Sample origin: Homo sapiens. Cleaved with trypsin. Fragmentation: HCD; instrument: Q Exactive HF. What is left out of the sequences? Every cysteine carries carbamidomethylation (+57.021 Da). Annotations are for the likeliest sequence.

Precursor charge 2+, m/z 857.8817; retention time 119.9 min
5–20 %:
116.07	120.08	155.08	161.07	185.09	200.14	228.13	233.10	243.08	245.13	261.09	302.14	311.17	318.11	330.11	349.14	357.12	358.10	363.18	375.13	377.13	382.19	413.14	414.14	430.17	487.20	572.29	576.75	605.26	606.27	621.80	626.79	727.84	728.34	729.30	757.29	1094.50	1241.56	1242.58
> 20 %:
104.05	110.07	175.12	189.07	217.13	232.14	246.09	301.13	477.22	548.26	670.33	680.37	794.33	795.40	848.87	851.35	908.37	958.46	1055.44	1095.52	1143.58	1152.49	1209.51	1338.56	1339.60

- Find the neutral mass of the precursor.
  The m/z less the proton mass (1.00728), all multiplied by 2, is 1713.749 Da.

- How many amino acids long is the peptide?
  The peptide is 13 residues long.

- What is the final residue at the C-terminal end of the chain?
  Arginine, symbol R.

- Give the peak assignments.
  y1+ at 175.12 | y5+ at 680.37 | y6+ at 795.40 | y7+ at 958.46 | y8+ at 1095.52 | y8++ at 548.26 | y9+ at 1242.58 | y9++ at 621.80 | y10++ at 670.33 | y11++ at 727.84 | b2+ at 261.09 | b6+ at 757.29 | b2-H2O+ at 243.08 | b3-H2O+ at 358.10 | a2+ at 233.10 | a6+ at 729.30 | parent-H2O++ at 848.87 | int. PFH at 382.19 | imm M at 104.05 | imm H at 110.07 | imm F at 120.08 | y11++ 13C at 728.34

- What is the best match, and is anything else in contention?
  EMDPFHYDYQTLR (0.99)
Likely also present: MGGMEGPFGGGMENMGR, 2+, precursor 857.85. Ions: b2+ at 189.07 | y2+ at 232.14 | b3+ at 246.09 | y3+ at 363.18 | b4+ at 377.13 | y4+ at 477.22 | y5+ at 606.27 | y7+ at 794.33 | y8+ at 851.35 | y9+ at 908.37 | y10+ at 1055.44 | y11+ at 1152.49 | y12+ at 1209.51 | y13+ at 1338.56